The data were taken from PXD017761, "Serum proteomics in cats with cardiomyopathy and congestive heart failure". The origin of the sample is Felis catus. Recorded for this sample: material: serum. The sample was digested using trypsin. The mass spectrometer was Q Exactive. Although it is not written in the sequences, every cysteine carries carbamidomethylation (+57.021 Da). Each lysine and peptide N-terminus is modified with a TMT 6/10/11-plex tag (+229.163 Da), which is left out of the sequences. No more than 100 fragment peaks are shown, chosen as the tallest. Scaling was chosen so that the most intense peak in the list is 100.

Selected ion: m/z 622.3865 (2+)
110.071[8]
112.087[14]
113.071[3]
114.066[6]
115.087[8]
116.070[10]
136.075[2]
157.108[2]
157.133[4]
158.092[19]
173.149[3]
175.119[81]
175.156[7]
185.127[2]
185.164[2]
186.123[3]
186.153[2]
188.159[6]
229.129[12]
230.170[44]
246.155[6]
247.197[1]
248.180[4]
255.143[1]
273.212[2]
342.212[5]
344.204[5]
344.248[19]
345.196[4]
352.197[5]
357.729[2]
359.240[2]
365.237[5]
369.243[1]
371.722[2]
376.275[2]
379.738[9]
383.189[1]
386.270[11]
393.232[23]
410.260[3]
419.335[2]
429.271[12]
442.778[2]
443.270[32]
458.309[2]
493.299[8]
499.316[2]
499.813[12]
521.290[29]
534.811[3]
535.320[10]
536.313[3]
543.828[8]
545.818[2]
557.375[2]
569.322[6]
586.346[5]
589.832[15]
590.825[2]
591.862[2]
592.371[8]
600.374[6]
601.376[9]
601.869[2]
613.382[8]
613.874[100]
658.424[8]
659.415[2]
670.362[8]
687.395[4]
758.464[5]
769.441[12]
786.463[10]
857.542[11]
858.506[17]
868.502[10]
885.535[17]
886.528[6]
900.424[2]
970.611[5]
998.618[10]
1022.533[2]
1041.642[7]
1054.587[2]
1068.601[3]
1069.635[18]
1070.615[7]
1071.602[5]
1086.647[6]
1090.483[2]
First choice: RAETVVIAR, probability 99%
Theoretical neutral mass: 1242.7611 Da
Error: -2.1 ppm
Explained intensity: 58%
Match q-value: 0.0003
Protein match: Pregnancy zone protein-like (PZP, A0ABI7YCX2)
Organism: Felis catus
Observed mass: 1242.758 Da
Assigned peaks: 175.119 y1; 246.155 y2; 359.240 y3; 458.309 y4; 557.375 y5; 658.424 y6; 858.506 y8; 386.270 b1; 586.346 b3; 687.395 b4; 344.204 b4^2; 786.463 b5; 885.535 b6; 443.270 b6^2; 998.618 b7; 499.813 b7^2; 157.108 y1-H2O; 158.092 y1-NH3; 229.129 y2-NH3; 342.212 y3-NH3; 569.322 b3-NH3; 769.441 b5-NH3; 868.502 b6-NH3; 857.542 a6; 613.382 precursor-H2O^2; 613.874 precursor-NH3^2; 157.133 internal IA-CO; 185.127 internal IA; 112.087 imm R-NH3; 230.170 whole tag